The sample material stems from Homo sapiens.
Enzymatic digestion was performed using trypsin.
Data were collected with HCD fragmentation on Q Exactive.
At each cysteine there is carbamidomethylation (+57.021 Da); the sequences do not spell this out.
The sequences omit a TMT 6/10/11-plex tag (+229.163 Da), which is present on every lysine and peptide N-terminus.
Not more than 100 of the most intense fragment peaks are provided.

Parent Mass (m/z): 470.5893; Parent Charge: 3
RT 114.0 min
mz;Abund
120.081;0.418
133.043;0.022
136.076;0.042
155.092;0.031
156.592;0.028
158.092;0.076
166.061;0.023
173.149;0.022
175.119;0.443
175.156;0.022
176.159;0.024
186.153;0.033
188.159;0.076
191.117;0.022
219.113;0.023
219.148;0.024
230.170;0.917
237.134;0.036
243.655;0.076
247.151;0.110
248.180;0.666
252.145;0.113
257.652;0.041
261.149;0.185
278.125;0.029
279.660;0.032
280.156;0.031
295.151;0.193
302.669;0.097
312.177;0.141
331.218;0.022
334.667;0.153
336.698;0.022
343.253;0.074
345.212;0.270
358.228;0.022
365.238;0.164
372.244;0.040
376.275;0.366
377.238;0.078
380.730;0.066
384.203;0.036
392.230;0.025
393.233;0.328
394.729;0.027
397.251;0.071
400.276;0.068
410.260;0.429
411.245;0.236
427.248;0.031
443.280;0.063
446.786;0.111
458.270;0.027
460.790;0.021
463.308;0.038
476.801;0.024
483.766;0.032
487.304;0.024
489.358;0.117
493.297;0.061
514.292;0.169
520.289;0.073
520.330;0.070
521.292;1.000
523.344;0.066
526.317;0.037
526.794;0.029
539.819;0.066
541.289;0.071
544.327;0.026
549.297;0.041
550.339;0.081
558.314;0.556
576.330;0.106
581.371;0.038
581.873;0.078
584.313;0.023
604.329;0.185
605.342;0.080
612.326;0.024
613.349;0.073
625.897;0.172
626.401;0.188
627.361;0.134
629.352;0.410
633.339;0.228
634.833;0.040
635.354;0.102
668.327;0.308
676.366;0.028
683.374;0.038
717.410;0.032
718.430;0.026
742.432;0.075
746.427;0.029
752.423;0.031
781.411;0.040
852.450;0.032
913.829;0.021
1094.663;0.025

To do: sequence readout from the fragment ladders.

With m/z 470.5893 and charge 3+, the precursor has a neutral mass of 1408.746 Da.

y ions: C-terminus first, starting mass water plus a proton (19.018):
y1 175.119: +156.101 = R
y2 312.177: +137.058 = H
y3 411.245: +99.068 = V
y4 558.314: +147.069 = F
y5 629.352: +71.038 = A
y6 742.432: +113.080 = L/I
Difference between MH+ and the last y ion: 667.32 = an unassigned stretch

b series, reading in from the N-terminus, initial value a proton (1.007):
b1 393.233: +392.226 = Y with the terminal +229.16
b2 521.292: +128.059 = Q
b3 668.327: +147.035 = M(+15.99)
b4 781.411: +113.084 = L/I
b5 852.450: +71.039 = A

Answer: the peptide is YQM[Oxidation]LAFVHR, with calculated mass 1408.749 Da. Note that the steps do not separate L from I.

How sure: secure, 99%
Peak assignments: 120.081 immonium F; 136.076 immonium Y; 156.592 y(2)^2+; 158.092 y(1)-NH3; 175.119 y(1); 230.170 intact tag; 279.660 y(4)^2+; 295.151 y(2)-NH3; 312.177 y(2); 365.238 a(1); 384.203 internal FVH; 393.233 b(1); 411.245 y(3); 493.297 a(2); 521.292 b(2); 541.289 y(4)-NH3; 558.314 y(4); 604.329 b(3)-CH4SO; 612.326 y(5)-NH3; 629.352 y(5); 668.327 b(3); 717.410 b(4)-CH4SO; 742.432 y(6); 781.411 b(4); 852.450 b(5)